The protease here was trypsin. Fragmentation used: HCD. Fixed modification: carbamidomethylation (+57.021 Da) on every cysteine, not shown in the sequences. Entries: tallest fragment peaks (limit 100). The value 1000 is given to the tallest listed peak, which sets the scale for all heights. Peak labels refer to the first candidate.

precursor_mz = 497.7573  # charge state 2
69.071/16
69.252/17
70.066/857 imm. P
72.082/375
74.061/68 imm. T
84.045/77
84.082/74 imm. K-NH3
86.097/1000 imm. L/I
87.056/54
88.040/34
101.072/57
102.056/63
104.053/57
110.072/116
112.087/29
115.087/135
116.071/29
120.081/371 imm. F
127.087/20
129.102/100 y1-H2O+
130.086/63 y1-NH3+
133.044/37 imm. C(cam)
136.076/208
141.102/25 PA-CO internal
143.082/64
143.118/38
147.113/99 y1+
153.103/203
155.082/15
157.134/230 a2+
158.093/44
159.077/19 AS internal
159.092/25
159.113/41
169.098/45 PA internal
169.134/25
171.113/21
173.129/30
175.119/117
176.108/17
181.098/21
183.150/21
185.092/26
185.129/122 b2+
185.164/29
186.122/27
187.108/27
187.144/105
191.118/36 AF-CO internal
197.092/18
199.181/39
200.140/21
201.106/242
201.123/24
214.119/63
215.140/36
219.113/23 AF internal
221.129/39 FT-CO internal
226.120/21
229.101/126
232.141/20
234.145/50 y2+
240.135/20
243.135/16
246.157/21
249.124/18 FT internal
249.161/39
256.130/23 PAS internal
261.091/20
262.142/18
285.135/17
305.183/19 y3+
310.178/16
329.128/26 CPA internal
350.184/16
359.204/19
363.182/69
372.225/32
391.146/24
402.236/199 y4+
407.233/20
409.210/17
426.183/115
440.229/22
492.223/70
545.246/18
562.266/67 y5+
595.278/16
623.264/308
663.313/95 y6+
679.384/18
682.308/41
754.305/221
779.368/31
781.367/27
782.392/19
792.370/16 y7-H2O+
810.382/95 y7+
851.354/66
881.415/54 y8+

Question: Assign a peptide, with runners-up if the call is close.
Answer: LAFTCPASK
Chance of being right: 99%

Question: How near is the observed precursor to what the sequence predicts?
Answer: By calculation the m/z is 497.7550, which means an error of +4.7 ppm.

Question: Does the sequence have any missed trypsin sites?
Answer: No.